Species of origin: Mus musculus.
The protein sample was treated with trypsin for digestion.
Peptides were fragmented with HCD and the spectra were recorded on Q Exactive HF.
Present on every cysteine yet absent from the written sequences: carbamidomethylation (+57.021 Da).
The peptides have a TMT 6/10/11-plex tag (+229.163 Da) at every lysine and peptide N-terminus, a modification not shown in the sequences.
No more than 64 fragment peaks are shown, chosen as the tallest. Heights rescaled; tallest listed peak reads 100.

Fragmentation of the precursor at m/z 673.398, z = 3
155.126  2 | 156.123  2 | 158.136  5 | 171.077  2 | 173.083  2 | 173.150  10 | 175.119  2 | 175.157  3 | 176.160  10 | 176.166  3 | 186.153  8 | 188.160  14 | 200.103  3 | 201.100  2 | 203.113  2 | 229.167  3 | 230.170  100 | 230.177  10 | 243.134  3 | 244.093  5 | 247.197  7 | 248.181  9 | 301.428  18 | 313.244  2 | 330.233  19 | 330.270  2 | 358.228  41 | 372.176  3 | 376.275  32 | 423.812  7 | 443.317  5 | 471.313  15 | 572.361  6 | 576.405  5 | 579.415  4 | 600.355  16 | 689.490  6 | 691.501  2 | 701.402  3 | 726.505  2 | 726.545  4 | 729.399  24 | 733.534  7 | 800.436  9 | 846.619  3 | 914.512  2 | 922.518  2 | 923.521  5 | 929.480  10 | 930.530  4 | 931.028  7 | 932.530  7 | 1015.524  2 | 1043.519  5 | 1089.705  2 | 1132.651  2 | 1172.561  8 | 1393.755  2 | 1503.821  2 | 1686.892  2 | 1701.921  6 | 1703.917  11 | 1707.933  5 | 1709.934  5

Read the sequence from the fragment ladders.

The neutral mass is 2017.172 Da for the 3+ precursor at m/z 673.398.

y-ion ladder, read starting at the C-terminus, from H2O plus a proton (19.018):
y1 376.275: +357.257 = K(+229.16)
y2 733.534: +357.259 = K(+229.16)
y3 846.619: +113.085 = L/I
y5 1089.705: +243.086 = a gap that could be D + Q, or E + N, or G + W
Last y ion to whole peptide (MH+): 928.47 = residues left unassigned

Reading the b ions from the N-terminus, with a proton (1.007) as the start:
b1 358.228: +357.221 = Q with the terminal +229.16
b2 471.313: +113.085 = L/I
b3 600.355: +129.042 = E
b4 729.399: +129.044 = E
b5 800.436: +71.037 = A
b6 929.480: +129.044 = E
b7 1043.519: +114.039 = N
b8 1172.561: +129.042 = E
The last b ion falls 827.61 short of MH+ minus water, which corresponds to residues left unassigned

Match = QLEEAENELKK, mass (calc.) = 2017.166 Da. The ladders do not distinguish L from I.

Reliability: 0.99
Explained peaks: 230.170 -> whole tag, 330.233 -> a1, 358.228 -> b1, 372.176 -> int LEE, 376.275 -> y1, 423.812 -> y3²⁺, 443.317 -> a2, 471.313 -> b2, 572.361 -> a3, 600.355 -> b3, 701.402 -> y8-NH3²⁺, 729.399 -> b4, 733.534 -> y2, 800.436 -> b5, 846.619 -> y3, 929.480 -> b6, 1015.524 -> a7, 1043.519 -> b7, 1089.705 -> y5, 1172.561 -> b8